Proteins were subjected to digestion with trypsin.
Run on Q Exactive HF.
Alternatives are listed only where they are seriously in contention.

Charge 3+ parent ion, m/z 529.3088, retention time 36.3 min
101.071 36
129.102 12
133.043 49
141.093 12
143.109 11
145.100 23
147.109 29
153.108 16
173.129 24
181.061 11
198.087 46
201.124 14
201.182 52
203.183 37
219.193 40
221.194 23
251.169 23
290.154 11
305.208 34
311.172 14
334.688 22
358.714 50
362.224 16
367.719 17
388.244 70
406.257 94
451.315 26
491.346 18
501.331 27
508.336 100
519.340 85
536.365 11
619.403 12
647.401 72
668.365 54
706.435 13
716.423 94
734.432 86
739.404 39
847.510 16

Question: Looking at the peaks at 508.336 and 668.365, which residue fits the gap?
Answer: The match is cysteine (C) with carbamidomethylation: gap 160.029, residue mass 160.031.

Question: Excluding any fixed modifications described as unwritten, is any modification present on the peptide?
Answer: Yes, as follows: an iTRAQ 8-plex tag on the N-terminus, carbamidomethylation on C7 and an iTRAQ 8-plex tag on K9.

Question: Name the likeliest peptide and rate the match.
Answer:
1) [+304.2054]-TLQSLAC[+57.0215]GK[+304.2054] | 0.99

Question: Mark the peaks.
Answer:
101.071: Q immonium
133.043: C(cam) immonium
173.129: int(SL-CO)
201.124: int(SL)
305.208: intact tag
334.688: y3++
406.257: b1
451.315: y1
491.346: a2
501.331: b2-H2O
508.336: y2
519.340: b2
619.403: a3
647.401: b3
668.365: y3
706.435: a4
716.423: b4-H2O
734.432: b4
739.404: y4
847.510: b5